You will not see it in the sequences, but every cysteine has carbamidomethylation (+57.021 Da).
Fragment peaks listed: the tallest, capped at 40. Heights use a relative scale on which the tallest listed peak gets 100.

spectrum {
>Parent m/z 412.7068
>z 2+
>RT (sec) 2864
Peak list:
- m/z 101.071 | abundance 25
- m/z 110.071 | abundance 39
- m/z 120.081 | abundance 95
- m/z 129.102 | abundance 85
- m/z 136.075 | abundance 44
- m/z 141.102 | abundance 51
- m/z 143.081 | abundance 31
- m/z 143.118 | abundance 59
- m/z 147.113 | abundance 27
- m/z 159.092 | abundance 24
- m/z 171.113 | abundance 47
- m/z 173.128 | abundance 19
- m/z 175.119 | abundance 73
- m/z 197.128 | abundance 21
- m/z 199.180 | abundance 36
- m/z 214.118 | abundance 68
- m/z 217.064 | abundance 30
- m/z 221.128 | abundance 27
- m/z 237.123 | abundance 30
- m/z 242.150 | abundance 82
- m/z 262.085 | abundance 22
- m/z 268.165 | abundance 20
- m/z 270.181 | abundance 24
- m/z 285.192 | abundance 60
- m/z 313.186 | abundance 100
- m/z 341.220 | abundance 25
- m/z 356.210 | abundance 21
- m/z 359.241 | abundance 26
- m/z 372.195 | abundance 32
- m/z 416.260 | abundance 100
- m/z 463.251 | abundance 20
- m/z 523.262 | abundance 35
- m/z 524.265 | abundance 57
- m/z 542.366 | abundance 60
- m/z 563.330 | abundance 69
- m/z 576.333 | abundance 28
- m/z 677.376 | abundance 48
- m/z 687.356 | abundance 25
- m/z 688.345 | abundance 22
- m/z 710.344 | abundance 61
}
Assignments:
y1 +R 175.119
y3 +AL 359.241
y4 +G 416.260
y5 +F 563.330
y6 +N 677.376
b2 +M[Oxidation]N 262.085
int(GAL) 242.150
Imm-F 120.081
Hits:
1. M[Oxidation]NFGALR (near certain)
Modifications: oxidation on M1
Molecular formula: C35H57N11O10S
Mass error: -2.4 ppm
Share of listed intensity explained: 29%

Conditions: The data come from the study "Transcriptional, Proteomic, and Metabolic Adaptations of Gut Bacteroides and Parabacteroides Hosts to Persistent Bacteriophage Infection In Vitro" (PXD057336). The digesting enzyme was trypsin. Data were collected with HCD fragmentation on Orbitrap Exploris 480.